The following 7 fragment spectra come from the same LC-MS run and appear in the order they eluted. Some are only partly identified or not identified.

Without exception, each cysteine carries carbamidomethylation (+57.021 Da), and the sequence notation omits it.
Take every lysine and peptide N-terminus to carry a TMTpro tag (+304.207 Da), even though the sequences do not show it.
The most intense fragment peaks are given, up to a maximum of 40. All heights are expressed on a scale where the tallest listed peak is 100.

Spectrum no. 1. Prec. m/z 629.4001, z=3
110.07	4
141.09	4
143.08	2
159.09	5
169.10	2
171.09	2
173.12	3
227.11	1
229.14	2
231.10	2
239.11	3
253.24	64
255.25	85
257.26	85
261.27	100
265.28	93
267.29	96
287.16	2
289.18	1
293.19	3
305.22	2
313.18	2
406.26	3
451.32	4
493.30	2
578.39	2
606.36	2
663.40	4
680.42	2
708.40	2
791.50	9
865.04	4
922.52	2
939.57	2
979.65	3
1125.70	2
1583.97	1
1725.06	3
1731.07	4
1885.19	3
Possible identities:
1. TSIGKPATAK (90%)
Fragment ions:
110.07	4	?
141.09	4	?
143.08	2	?
159.09	5	?
169.10	2	?
171.09	2	?
173.12	3	?
227.11	1	?
229.14	2	?
231.10	2	?
239.11	3	?
253.24	64	?
255.25	85	?
257.26	85	?
261.27	100	?
265.28	93	?
267.29	96	?
287.16	2	?
289.18	1	?
293.19	3	?
305.22	2	cleaved tag
313.18	2	?
406.26	3	b1
451.32	4	y1
493.30	2	b2
578.39	2	a3
606.36	2	?
663.40	4	b4
680.42	2	?
708.40	2	?
791.50	9	y5
865.04	4	?
922.52	2	?
939.57	2	?
979.65	3	?
1125.70	2	?
1583.97	1	?
1725.06	3	?
1731.07	4	?
1885.19	3	?

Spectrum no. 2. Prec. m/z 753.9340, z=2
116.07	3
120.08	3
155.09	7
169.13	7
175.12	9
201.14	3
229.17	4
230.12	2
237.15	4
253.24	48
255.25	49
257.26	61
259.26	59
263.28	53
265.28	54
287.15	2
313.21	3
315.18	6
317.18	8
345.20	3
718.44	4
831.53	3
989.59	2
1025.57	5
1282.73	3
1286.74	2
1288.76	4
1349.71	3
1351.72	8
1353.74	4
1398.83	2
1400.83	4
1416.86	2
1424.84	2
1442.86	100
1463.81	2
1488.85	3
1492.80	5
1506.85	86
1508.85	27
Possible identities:
1. LATQLTGPVM[Oxidation]R (90%)
Fragment ions:
116.07	3	?
120.08	3	?
155.09	7	?
169.13	7	?
175.12	9	y1
201.14	3	?
229.17	4	?
230.12	2	?
237.15	4	?
253.24	48	?
255.25	49	?
257.26	61	?
259.26	59	?
263.28	53	?
265.28	54	?
287.15	2	?
313.21	3	?
315.18	6	?
317.18	8	?
345.20	3	?
718.44	4	b4
831.53	3	b5
989.59	2	b7
1025.57	5	y10-CH4SO
1282.73	3	?
1286.74	2	?
1288.76	4	?
1349.71	3	?
1351.72	8	?
1353.74	4	?
1398.83	2	?
1400.83	4	?
1416.86	2	?
1424.84	2	?
1442.86	100	?
1463.81	2	?
1488.85	3	?
1492.80	5	?
1506.85	86	?
1508.85	27	?

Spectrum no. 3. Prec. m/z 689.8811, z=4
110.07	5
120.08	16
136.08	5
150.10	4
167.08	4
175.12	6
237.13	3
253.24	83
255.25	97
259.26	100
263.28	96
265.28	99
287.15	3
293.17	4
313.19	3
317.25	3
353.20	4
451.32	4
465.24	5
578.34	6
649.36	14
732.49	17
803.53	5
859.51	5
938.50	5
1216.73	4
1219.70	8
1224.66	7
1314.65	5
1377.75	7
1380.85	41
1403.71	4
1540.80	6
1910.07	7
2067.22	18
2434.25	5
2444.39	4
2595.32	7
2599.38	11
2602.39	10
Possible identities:
1. QGFFKPEYGRPSLSAPNPR (60%)
2. something unlisted (40%)
Fragment ions:
110.07	5	?
120.08	16	F immonium
136.08	5	Y immonium
150.10	4	?
167.08	4	?
175.12	6	y1
237.13	3	?
253.24	83	?
255.25	97	?
259.26	100	?
263.28	96	?
265.28	99	?
287.15	3	?
293.17	4	?
313.19	3	?
317.25	3	?
353.20	4	?
451.32	4	?
465.24	5	?
578.34	6	?
649.36	14	?
732.49	17	?
803.53	5	?
859.51	5	?
938.50	5	y9
1216.73	4	b5
1219.70	8	?
1224.66	7	?
1314.65	5	?
1377.75	7	?
1380.85	41	?
1403.71	4	?
1540.80	6	y14
1910.07	7	?
2067.22	18	?
2434.25	5	?
2444.39	4	?
2595.32	7	?
2599.38	11	?
2602.39	10	?

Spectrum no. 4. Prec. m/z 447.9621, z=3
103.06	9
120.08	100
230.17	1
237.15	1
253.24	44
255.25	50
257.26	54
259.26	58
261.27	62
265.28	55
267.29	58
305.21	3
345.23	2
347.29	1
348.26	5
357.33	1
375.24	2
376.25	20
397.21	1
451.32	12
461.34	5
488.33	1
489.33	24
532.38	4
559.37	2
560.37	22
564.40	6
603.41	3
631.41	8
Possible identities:
1. ALAAFLK (99%)
Fragment ions:
103.06	9	?
120.08	100	F immonium
230.17	1	?
237.15	1	?
253.24	44	?
255.25	50	?
257.26	54	?
259.26	58	?
261.27	62	?
265.28	55	?
267.29	58	?
305.21	3	cleaved tag
345.23	2	?
347.29	1	?
348.26	5	a1
357.33	1	?
375.24	2	?
376.25	20	b1
397.21	1	?
451.32	12	y1
461.34	5	a2
488.33	1	?
489.33	24	b2
532.38	4	a3
559.37	2	?
560.37	22	b3
564.40	6	y2
603.41	3	a4
631.41	8	b4

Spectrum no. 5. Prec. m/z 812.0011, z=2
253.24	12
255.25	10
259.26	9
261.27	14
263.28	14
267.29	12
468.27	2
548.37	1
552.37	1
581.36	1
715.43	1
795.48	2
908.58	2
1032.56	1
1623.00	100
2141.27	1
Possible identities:
1. YITLIYTK (90%)
Fragment ions:
253.24	12	?
255.25	10	?
259.26	9	?
261.27	14	?
263.28	14	?
267.29	12	?
468.27	2	b1
548.37	1	?
552.37	1	y2
581.36	1	b2
715.43	1	y3
795.48	2	b4
908.58	2	b5
1032.56	1	?
1623.00	100	parent
2141.27	1	?

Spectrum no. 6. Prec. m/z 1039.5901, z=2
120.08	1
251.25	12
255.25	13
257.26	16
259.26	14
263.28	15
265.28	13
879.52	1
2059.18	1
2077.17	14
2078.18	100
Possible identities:
1. GSIFAVFDSIQSAK (60%)
2. something unlisted (40%)
Fragment ions:
120.08	1	F immonium
251.25	12	?
255.25	13	?
257.26	16	?
259.26	14	?
263.28	15	?
265.28	13	?
879.52	1	b6
2059.18	1	?
2077.17	14	?
2078.18	100	parent

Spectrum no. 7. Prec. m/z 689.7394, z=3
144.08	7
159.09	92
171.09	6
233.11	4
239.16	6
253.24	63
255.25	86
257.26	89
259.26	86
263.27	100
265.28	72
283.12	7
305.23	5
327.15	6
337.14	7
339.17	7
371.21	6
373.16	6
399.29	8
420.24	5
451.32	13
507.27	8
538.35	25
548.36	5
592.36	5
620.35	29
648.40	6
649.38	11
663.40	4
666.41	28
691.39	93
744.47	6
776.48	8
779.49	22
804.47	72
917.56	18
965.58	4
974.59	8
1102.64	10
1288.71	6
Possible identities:
1. DSLALLGQWLQSK (99%)
Fragment ions:
144.08	7	?
159.09	92	W immonium
171.09	6	?
233.11	4	?
239.16	6	?
253.24	63	?
255.25	86	?
257.26	89	?
259.26	86	?
263.27	100	?
265.28	72	?
283.12	7	?
305.23	5	?
327.15	6	?
337.14	7	?
339.17	7	?
371.21	6	?
373.16	6	?
399.29	8	?
420.24	5	b1
451.32	13	y1
507.27	8	b2
538.35	25	y2
548.36	5	?
592.36	5	a3
620.35	29	b3
648.40	6	y3-H2O
649.38	11	y3-NH3
663.40	4	a4
666.41	28	y3
691.39	93	b4
744.47	6	?
776.48	8	?
779.49	22	y4
804.47	72	b5
917.56	18	b6
965.58	4	y5
974.59	8	b7
1102.64	10	b8
1288.71	6	b9

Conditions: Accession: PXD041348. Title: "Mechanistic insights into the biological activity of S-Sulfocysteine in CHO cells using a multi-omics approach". This one is from Cricetulus griseus. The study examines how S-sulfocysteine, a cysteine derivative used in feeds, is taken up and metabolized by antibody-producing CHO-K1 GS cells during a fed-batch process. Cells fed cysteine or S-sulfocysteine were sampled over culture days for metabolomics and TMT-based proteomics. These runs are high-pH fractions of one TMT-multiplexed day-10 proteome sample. Sample conditions: run type: fraction series; strain: CHO-K1 GS; material: cells; extract: tryptic peptides, high pH reversed-phase fraction; fraction: fraction 4. Digestion of the proteins employed trypsin. Which instrument? timsTOF Pro.